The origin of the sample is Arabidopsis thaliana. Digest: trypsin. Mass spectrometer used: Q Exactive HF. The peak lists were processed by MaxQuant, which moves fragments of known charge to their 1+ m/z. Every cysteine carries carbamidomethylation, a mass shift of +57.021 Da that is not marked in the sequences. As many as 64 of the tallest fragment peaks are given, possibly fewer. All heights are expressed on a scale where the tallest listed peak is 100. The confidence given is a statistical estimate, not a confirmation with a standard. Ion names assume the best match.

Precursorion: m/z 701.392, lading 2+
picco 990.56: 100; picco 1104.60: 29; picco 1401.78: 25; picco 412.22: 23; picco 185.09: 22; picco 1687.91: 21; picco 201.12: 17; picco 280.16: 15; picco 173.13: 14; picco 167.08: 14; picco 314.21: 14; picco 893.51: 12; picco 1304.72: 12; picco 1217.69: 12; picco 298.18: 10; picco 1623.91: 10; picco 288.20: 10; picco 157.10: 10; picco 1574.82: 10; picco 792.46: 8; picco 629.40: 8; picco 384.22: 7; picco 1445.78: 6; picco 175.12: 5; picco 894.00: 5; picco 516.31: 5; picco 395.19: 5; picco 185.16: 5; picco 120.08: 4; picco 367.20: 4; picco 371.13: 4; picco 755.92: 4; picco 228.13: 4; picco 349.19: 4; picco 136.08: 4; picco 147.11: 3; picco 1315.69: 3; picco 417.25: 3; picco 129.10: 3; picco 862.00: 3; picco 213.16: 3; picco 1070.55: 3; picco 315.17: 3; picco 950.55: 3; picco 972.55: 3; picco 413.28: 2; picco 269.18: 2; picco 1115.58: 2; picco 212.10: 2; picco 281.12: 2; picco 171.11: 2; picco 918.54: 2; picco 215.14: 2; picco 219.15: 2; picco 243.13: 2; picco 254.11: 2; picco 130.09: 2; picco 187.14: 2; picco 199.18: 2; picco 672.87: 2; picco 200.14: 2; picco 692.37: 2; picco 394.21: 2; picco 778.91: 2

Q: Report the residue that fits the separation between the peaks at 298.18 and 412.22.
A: The separation is 114.04, consistent with asparagine (N) at residue mass 114.04.

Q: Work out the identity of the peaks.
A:
ion	m/z
y1	175.12
y2	288.20
y3	417.25
y4	516.31
y5	629.40
y6	792.46
y7	893.51
y8	990.56
y9	1104.60
y10	1217.69
y11	1304.72
b2	185.09
b3	298.18
b4	412.22
y8-H2O	972.55
b2-H2O	167.08
b3-H2O	280.16
b4-H2O	394.21
b4-NH3	395.19
a2	157.10
a4	384.22
parent	1401.78
internal-SL-CO	173.13
internal-LV-CO	185.16
internal-LN-CO	200.14
internal-SL	201.12
internal-NP	212.10
internal-LV	213.16
internal-EL-CO	215.14
internal-LN	228.13
internal-EL	243.13
internal-SLN	315.17
imm Y	136.08

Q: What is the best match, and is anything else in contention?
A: PSLNPTYLVELR, 99%

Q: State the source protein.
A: Peroxidase 22 (PER22, P24102), residues 224 to 235 (other genes whose proteins hold it: 4).

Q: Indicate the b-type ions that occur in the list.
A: b2, b3 and b4.

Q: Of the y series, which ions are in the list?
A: y1, y2, y3, y4, y5, y6, y7, y8, y9, y10 and y11.